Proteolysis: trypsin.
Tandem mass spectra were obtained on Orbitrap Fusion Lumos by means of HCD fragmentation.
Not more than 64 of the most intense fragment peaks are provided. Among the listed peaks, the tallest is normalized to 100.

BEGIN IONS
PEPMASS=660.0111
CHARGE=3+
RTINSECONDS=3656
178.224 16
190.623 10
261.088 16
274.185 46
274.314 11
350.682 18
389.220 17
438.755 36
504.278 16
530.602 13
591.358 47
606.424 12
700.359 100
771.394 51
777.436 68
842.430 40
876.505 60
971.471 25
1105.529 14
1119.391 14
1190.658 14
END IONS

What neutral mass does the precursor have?
Computed: 1977.011 Da. Method: (m/z − 1.00728) × 3.

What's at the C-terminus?
R, arginine.

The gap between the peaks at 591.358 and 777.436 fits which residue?
Here the gap is 186.078, a match for tryptophan (W) with its residue mass of 186.079.

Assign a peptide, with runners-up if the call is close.
1. HGVALLWVMEAAPVDDVR (prob. 0.99)

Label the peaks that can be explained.
  261.088 internal ME
  274.185 y2
  350.682 y6²⁺
  389.220 b7²⁺
  438.755 b8²⁺
  504.278 b9²⁺
  591.358 b6
  700.359 y6
  771.394 y7
  777.436 b7
  842.430 y8
  876.505 b8
  971.471 y9

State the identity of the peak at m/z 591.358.
At m/z 591.358 the ion is b6, which denotes the first 6 residues (HGVALL), charge 1+.

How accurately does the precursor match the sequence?
Computed m/z 660.0120, giving -1.4 ppm error.

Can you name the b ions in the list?
b6, b7, b8 and b9.

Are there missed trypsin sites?
No.